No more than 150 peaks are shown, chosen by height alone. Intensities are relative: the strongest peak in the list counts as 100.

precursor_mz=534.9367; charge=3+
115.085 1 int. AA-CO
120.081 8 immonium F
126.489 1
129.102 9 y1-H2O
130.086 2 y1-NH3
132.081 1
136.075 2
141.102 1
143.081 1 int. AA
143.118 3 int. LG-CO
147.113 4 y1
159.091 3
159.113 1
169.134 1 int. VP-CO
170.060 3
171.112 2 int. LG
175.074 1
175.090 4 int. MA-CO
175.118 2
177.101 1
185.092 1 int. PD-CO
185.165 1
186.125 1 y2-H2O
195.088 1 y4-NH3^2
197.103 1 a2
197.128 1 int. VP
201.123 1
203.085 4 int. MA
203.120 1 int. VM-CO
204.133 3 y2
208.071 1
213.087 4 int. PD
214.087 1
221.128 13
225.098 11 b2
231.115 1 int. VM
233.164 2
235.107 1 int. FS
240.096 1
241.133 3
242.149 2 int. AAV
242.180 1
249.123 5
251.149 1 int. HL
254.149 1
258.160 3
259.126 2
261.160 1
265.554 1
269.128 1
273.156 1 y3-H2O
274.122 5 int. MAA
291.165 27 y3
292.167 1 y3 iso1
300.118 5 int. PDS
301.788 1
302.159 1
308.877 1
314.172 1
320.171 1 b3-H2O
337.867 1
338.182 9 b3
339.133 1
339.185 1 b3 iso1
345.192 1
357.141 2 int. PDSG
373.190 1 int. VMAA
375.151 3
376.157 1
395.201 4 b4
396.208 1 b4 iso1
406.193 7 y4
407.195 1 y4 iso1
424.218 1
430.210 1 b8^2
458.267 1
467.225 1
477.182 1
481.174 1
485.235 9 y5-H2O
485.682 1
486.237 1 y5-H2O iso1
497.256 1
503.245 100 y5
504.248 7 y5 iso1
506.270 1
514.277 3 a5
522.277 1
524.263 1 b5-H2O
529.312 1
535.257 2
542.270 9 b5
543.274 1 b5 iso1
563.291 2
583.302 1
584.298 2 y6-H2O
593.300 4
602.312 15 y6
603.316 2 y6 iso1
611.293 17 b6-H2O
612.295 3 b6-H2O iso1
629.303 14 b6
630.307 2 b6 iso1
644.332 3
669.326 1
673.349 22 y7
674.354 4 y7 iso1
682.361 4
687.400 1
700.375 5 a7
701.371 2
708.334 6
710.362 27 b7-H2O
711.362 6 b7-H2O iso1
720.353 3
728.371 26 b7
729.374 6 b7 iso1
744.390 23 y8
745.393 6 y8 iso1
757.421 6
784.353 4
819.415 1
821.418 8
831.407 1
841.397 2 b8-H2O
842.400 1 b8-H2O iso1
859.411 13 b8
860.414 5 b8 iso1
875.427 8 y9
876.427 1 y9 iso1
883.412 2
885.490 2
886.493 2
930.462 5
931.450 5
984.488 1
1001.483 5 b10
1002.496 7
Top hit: SHLGFSVMAAVPDSGK
Confidence: 99%
PTMs: none; Backbone bonds with an ion: 14 of 15; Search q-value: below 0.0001; From protein: Glutaminase A (SMACR_02525, A0A8S8ZQD4); Residues: 53-68; Taxon: Sordaria macrospora; Observed mass: 1601.788 Da; Specificity: one end was not made by the enzyme; Order taken from the database: S1-H2

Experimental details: The sample derives from Sordaria macrospora. The protein sample was treated with trypsin for digestion.